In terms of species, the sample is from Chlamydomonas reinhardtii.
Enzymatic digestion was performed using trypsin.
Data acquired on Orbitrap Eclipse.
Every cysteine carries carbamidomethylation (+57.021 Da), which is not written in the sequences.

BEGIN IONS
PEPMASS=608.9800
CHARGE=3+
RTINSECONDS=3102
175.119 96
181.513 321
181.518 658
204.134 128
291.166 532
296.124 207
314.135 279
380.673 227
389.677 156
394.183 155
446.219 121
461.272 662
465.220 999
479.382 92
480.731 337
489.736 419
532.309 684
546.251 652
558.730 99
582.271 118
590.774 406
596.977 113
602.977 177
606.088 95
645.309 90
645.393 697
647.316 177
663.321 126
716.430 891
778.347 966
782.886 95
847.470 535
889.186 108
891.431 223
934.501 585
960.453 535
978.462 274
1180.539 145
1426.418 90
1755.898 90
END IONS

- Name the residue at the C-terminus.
  Lysine (K)

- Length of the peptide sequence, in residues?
  It contains 20 residues.

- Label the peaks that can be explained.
  204.134 y2
291.166 y3
296.124 int PTD-H2O
314.135 int PTD
380.673 b9-H2O 2+
389.677 b9 2+
394.183 b5
446.219 b10 2+
461.272 y5
465.220 b6
480.731 b11-H2O 2+
489.736 b11 2+
532.309 y6
546.251 b12-H2O 2+
590.774 b13 2+
602.977 prec-H2O 3+
645.309 b8-H2O
645.393 y7
647.316 b14 2+
663.321 b8
716.430 y8
778.347 b9
847.470 y9
891.431 b10
934.501 y10
960.453 b11-H2O
978.462 b11
1180.539 b13

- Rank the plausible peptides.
  HGAGAAPTDLSMALAGISGK (firm)

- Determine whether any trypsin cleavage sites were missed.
  The peptide contains none.

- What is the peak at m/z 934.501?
  The annotation at m/z 934.501 is y10, which stands for the last 10 residues (SMALAGISGK), charge 1+.